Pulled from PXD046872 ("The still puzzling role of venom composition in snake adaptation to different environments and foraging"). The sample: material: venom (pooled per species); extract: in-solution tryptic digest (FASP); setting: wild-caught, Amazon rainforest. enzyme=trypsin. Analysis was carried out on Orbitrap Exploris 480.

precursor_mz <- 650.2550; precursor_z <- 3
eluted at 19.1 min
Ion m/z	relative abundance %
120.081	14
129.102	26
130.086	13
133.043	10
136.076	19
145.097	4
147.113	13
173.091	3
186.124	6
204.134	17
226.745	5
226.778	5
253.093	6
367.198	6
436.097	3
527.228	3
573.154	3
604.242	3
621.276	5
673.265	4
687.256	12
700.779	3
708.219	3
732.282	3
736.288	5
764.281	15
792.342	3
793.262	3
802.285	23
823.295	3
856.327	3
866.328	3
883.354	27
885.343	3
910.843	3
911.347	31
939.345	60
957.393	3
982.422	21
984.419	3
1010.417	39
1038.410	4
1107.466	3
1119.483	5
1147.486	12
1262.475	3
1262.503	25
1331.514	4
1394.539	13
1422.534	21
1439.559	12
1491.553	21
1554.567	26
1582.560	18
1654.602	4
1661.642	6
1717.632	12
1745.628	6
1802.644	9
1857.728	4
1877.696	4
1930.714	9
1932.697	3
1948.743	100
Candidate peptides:
- ATDRC(cam)C(cam)FVHDC(cam)C(cam)YGK (high)
Elemental formula: C78H117N25O26S4
Monoisotopic mass: 1947.7484 Da
Error: -2.7 ppm
Backbone bonds with an ion: 12 of 14
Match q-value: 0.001
Precursor neutral mass: 1947.743 Da
Termini: one end was not made by the enzyme
Identified fragments: immonium F at 120.08; y1-H2O at 129.10; y1-NH3 at 130.09; immonium C(cam) at 133.04; immonium Y at 136.08; a2 at 145.10; y1 at 147.11; b2 at 173.09; y2-H2O at 186.12; y2 at 204.13; int(HD) at 253.09; y3 at 367.20; int(DC(cam)C(cam)) at 436.10; y4 at 527.23; int(HDC(cam)C(cam)) at 573.15; y10^2+ at 673.27; y5 at 687.26; a6 at 736.29; b6 at 764.28; y6 at 802.29; a7 at 883.35; b7 at 911.35; y7 at 939.35; a8 at 982.42; b8 at 1010.42; y8 at 1038.41; a9 at 1119.48; b9 at 1147.49; b10 at 1262.50; a11 at 1394.54; b11 at 1422.53; a12 at 1554.57; b12 at 1582.56; y12 at 1661.64; a13 at 1717.63; b13 at 1745.63; b14 at 1802.64; parent at 1948.74